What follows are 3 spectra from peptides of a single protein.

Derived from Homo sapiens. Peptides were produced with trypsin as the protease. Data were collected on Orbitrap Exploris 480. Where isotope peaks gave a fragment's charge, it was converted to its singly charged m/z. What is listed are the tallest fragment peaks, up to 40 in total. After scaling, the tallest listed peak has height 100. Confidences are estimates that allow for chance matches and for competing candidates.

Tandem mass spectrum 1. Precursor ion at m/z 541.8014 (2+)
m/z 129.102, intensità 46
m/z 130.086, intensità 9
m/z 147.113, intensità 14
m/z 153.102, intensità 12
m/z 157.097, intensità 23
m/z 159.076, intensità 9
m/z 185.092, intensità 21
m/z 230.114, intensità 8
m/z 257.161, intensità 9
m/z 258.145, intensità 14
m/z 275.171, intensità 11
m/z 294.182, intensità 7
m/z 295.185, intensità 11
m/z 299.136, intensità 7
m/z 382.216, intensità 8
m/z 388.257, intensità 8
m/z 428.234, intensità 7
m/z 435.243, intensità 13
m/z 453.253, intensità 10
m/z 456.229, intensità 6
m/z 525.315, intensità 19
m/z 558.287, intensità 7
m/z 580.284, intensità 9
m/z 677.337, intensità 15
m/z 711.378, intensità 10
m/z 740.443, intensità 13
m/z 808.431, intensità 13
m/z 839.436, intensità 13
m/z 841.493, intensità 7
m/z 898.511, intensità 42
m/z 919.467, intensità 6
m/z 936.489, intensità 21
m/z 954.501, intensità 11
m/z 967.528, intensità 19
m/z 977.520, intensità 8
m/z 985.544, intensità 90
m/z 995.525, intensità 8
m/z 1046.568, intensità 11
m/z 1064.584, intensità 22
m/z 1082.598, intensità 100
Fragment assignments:
147.113 → y1 +K
275.171 → y2 +Q
388.257 → y3 +L
525.315 → y4 +H
740.443 → y6 +SK
841.493 → y7 +T
898.511 → y8 +G
985.544 → y9 +S
185.092 → b2 +PS
558.287 → b6
808.431 → b8 +HL
936.489 → b9 +Q
129.102 → y1-18
130.086 → y1-17
257.161 → y2-18
258.145 → y2-17
967.528 → y9-18
677.337 → b7-18
919.467 → b9-17
157.097 → a2
1082.598 → p
159.076 → internal-GT
Peptide matches:
#1 PSGTSKHLQK: secure

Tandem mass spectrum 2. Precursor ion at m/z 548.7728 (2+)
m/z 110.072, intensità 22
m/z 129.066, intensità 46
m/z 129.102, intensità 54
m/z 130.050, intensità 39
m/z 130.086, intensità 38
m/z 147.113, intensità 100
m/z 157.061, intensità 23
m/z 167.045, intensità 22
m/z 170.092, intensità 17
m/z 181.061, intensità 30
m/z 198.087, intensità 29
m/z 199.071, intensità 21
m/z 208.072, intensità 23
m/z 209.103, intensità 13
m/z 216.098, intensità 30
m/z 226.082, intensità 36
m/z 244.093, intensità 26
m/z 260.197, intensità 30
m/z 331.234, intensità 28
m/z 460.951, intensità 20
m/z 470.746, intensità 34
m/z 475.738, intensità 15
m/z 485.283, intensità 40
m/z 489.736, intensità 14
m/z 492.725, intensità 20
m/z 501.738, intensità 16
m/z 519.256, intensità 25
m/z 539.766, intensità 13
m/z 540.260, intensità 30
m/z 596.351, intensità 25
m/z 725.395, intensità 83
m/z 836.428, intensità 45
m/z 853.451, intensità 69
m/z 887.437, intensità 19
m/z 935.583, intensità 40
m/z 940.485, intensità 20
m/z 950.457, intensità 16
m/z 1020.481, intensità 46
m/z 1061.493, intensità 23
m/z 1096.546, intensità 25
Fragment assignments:
147.113 → y1 +K
260.197 → y2 +L
331.234 → y3 +A
596.351 → y5 +QH
725.395 → y6 +E
853.451 → y7 +Q
940.485 → y8 +S
470.746 → y8^2
157.061 → b1 +(+42.01)-N
244.093 → b2 +S
129.102 → y1-18
130.086 → y1-17
836.428 → y7-17
226.082 → b2-18
129.066 → a1
216.098 → a2
539.766 → p-18^2
540.260 → p-17^2
1096.546 → p
209.103 → internal-HA
110.072 → Imm-H
Peptide matches:
#1 (+42.01)-NSQEQHALK: probable

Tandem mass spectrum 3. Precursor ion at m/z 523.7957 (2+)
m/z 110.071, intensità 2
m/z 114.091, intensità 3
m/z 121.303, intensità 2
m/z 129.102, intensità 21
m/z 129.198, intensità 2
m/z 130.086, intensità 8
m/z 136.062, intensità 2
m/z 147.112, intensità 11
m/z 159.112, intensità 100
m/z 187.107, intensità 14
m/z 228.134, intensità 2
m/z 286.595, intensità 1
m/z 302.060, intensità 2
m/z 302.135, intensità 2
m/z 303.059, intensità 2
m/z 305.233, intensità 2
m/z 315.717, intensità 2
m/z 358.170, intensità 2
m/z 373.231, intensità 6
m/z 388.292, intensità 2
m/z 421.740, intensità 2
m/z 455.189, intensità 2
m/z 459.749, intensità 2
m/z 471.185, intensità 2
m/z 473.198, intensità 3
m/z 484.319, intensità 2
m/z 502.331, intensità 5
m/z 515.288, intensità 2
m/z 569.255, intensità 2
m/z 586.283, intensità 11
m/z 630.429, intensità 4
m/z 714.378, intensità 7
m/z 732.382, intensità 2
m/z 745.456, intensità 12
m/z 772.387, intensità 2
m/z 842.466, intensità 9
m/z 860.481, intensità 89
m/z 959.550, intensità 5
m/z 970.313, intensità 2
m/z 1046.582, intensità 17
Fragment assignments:
147.112 → y1 +K
388.292 → y3 +LK
502.331 → y4 +N
630.429 → y5 +K
315.717 → y5^2
745.456 → y6 +D
373.231 → y6^2
860.481 → y7 +N(+0.98)
959.550 → y8 +V
187.107 → b2 +SV
302.135 → b3 +N(+0.98)
772.387 → b7
129.102 → y1-18
130.086 → y1-17
842.466 → y7-18
421.740 → y7-18^2
159.112 → a2
1046.582 → p
228.134 → internal-NL
358.170 → internal-DKN
473.198 → internal-N(+0.98)DKN
Peptide matches:
#1 SVN(+0.98)DKNLKK: secure

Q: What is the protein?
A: Ubiquitin carboxyl-terminal hydrolase 16 (USP16, Q9Y5T5).

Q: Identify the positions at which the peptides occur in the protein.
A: NSQEQHALK (85-93), SVNDKNLKK (398-406), PSGTSKHLQK (432-441).

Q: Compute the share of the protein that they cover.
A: 3% (28 of 823 residues).